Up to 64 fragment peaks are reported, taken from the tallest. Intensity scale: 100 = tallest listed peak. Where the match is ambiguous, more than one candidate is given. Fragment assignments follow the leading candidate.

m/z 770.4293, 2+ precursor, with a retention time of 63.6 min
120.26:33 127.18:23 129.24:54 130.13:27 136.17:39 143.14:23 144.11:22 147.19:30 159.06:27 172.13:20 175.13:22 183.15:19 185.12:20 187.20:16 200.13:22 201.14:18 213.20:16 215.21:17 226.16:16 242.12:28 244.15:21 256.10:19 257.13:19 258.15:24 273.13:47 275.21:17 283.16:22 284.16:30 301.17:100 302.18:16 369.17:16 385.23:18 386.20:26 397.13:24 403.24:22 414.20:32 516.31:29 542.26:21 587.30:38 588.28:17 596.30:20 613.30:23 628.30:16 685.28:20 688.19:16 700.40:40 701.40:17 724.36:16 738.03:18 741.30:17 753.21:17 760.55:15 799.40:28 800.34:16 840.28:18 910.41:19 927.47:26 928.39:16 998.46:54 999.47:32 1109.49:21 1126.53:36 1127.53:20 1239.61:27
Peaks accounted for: 129.24 [y1-18 or y2-18(2+)] | 147.19 [y1] | 172.13 [b1] | 258.15 [y2-17] | 273.13 [a2] | 275.21 [y2] | 283.16 [b2-18] | 284.16 [b2-17] | 301.17 [b2] | 385.23 [y3-18] | 386.20 [a3 or y3-17] | 397.13 [b3-17] | 403.24 [y3] | 414.20 [b3] | 516.31 [y4] | 542.26 [b4] | 587.30 [y5] | 588.28 [y5+i] | 596.30 [b5-17] | 613.30 [b5] | 700.40 [y6] | 701.40 [y6+i] | 724.36 [b6-17] | 741.30 [b6] | 799.40 [y7] | 800.34 [y7+i] | 840.28 [b7] | 910.41 [y8-17] | 927.47 [y8] | 928.39 [y8+i] | 998.46 [y9] | 999.47 [y9+i] | 1109.49 [y10-17 or a10] | 1126.53 [y10] | 1127.53 [y10+i] | 1239.61 [y11]
Match: [+57.0215]-NELQAQVLALQQK 50% / NE[+57.0215]LQAQVLALQQK 30%
Positional isomers that this scan does not fully resolve.

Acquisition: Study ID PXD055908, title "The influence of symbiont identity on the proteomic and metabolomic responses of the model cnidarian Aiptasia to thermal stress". The sample was sourced from Exaiptasia diaphana. Conditions of this sample: material: host tissue fraction (symbionts removed). The enzyme used for digestion was trypsin. Measured on Orbitrap Fusion Lumos (HCD). Fragments were measured at unit resolution, so match them within 0.5 m/z.